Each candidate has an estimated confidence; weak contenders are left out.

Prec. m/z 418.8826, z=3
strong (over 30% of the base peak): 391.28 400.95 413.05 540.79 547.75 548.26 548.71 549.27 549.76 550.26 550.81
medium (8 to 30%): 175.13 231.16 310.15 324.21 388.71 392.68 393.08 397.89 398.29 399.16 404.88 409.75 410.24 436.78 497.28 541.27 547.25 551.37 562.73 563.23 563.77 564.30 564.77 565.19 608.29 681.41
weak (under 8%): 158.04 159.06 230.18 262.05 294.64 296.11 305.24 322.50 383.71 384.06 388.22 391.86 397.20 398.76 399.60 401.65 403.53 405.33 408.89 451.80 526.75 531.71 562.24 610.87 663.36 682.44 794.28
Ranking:
1) [+304.2071]-RGEWC[+57.0215]SR (highly likely, 85%)
Mods: a TMTpro tag on the N-terminus and carbamidomethylation on C5 | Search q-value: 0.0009
Interpreted peaks: imm W at 159.06 | y1 at 175.13 | b1^2+ at 231.16 | y2 at 262.05 | b3^2+ at 324.21 | y6^2+ at 397.89 | precursor-H2O^3+ at 413.05 | b5^2+ at 497.28 | b6^2+ at 540.79 | y4 at 608.29 | y6 at 794.28

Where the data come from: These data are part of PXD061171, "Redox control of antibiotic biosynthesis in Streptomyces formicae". Organism of origin: Streptomyces formicae. Sample conditions: material: whole-cell biomass; medium: SFM agar; time: 5 days growth. Digested with trypsin. Fragmentation by CID; spectra measured on Orbitrap Eclipse. The fragment scans are low resolution (about ±0.5 m/z).